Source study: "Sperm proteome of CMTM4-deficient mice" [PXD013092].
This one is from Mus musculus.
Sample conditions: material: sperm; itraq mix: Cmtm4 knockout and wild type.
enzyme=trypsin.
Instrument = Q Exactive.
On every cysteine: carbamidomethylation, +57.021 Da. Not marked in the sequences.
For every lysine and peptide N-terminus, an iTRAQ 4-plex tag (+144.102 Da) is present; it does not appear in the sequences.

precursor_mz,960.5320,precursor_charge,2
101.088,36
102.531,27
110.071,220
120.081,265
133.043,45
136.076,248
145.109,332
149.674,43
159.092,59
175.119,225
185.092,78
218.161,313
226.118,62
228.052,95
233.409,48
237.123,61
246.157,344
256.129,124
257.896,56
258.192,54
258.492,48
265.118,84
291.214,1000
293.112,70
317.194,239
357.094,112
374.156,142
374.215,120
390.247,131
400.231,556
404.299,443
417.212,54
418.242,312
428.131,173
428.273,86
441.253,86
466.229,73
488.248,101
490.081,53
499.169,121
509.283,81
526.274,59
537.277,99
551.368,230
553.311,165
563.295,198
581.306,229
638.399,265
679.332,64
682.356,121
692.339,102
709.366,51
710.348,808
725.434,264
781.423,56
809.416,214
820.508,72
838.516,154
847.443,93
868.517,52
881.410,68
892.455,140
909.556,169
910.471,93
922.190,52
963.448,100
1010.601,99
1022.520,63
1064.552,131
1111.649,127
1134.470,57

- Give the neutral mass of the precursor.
  The neutral mass is 1919.049 Da, from (m/z − 1.00728) × 2.

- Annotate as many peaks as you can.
    120.081 Imm-F
  136.076 Imm-Y
  145.109 cleaved tag
  218.161 a1
  237.123 internal-TY-CO
  246.157 b1
  265.118 internal-TY
  291.214 y1
  293.112 internal-YE
  317.194 b2
  390.247 a3
  400.231 b3-H2O
  404.299 y2
  418.242 b3
  551.368 y3
  553.311 a4
  563.295 b4-H2O
  581.306 b4
  638.399 y4
  682.356 a5
  692.339 b5-H2O
  710.348 b5
  725.434 y5
  781.423 a6
  809.416 b6
  820.508 y6-H2O
  838.516 y6
  892.455 b7-H2O
  909.556 y7
  910.471 b7
  1010.601 y8
  1111.649 y9

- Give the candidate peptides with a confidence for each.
    TATYEVTTALSSFLK	0.99

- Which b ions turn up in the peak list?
  b1, b2, b3, b4, b5, b6 and b7.